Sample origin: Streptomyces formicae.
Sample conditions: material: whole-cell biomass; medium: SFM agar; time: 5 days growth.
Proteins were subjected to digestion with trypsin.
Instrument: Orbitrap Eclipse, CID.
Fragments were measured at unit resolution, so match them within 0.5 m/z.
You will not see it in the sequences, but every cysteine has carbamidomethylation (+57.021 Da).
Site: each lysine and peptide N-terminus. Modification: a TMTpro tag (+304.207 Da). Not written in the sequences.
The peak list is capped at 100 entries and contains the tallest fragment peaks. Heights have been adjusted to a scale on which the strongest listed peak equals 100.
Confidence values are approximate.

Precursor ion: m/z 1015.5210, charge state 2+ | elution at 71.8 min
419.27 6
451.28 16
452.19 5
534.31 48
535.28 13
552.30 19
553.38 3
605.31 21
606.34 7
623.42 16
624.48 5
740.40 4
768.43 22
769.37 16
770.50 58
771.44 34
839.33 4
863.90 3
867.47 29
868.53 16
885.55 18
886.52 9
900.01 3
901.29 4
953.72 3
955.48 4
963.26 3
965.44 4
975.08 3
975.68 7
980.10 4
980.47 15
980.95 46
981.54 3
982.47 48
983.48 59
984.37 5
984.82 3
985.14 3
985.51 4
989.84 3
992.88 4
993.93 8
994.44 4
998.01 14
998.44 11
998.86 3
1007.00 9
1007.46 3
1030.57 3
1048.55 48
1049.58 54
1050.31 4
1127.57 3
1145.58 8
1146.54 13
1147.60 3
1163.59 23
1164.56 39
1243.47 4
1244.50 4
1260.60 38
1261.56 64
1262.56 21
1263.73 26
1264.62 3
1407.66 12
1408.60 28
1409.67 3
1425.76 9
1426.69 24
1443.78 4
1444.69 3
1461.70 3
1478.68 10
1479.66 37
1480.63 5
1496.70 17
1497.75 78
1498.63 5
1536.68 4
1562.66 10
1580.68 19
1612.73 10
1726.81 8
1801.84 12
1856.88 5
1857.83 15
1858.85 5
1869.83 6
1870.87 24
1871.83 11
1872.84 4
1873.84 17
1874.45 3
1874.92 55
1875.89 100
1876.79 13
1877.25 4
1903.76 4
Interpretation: NDAYVDYDFATK - 0.99
Mods: only the fixed ones; Theoretical neutral mass: 2029.0290 Da; Backbone bonds with an ion: 11 of 11; Source protein: Cytochrome (KY5_6931, A0A291QJP6); Protein's organism: Streptomyces formicae; Order not shown by the fragments: none
Peak labels:
y4: 770.50
y6: 1048.55
b2: 534.31
b6: 982.47
b8: 1260.60
y4 iso1: 771.44
b5: 867.47
y9-NH3: 1408.60
y7: 1163.59
b4: 768.43
b3: 605.31
y2: 552.30
y5: 885.55
y10: 1496.70
y1: 451.28
b5 iso1: 868.53
y3: 623.42
y7-NH3: 1146.54
b2 iso1: 535.28
b9: 1407.66
b10: 1478.68
b11-NH3: 1562.66
y5 iso1: 886.52
y9: 1425.76
b1: 419.27
y3 iso1: 624.48
y1 iso1: 452.19
a4: 740.40
b8-NH3: 1243.47
b6-NH3: 965.44
b8-NH3 iso1: 1244.50
y6-H2O: 1030.57
y9-NH3 iso1: 1409.67
y7-NH3 iso1: 1147.60
b10-NH3: 1461.70
b7-H2O: 1127.57
y2 iso1: 553.38